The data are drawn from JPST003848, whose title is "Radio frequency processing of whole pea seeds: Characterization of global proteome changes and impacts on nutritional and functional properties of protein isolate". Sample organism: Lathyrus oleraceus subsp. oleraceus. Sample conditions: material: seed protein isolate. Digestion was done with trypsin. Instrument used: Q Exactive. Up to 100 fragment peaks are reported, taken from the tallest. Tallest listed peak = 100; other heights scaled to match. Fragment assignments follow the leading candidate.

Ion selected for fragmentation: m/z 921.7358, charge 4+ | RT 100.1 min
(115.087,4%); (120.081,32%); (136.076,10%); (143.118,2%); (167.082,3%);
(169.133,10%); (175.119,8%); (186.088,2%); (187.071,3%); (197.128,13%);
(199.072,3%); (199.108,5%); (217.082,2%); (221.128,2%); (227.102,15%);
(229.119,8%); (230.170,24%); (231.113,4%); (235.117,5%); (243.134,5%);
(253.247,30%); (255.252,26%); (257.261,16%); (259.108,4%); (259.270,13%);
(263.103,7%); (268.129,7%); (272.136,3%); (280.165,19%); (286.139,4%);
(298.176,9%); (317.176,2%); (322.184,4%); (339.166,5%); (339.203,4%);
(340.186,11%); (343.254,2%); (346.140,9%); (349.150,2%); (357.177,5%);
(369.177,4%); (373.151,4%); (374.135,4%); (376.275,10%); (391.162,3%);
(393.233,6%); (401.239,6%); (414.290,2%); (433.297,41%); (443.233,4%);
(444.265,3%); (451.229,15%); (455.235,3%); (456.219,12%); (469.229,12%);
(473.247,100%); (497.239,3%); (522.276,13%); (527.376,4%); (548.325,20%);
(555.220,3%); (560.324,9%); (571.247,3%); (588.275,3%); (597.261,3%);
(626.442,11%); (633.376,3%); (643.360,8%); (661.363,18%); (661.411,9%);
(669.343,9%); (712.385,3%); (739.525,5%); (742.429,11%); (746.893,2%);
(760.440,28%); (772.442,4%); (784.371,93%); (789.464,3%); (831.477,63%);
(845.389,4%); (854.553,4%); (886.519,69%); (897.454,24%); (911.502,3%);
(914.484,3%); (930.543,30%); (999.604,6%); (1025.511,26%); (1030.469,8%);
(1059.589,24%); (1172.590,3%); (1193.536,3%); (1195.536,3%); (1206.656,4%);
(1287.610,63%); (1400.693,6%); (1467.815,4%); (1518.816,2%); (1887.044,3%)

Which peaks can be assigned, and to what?
mz,ion
376.28,y1
433.30,y2
548.33,y3
661.41,y4
789.46,y5
886.52,y6
999.60,y7
1467.82,y11
393.23,b1
522.28,b2
669.34,b3
784.37,b4
897.45,b5
1025.51,b6
1172.59,b7
1287.61,b8
1400.69,b9
772.44,y5-NH3
268.13,PST-H2O internal
280.17,PVT-H2O internal
286.14,PST internal
298.18,PVT internal
339.20,LPQ internal
340.19,PEL internal
357.18,DLQ internal
391.16,QFD internal
469.23,PELE internal
120.08,Imm-F
136.08,Imm-Y
230.17,intact tag

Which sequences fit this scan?
  (+229.16)-YEFDLQFDIPVTYPSTAPELELPQLDGK(+229.16)	99%

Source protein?
Ubiquitin-fold modifier-conjugating enzyme 1 (KIW84_050603, A0A9D5ACB0, Pisum sativum), residues 81 to 108.

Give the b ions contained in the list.
b1, b2, b3, b4, b5, b6, b7, b8 and b9.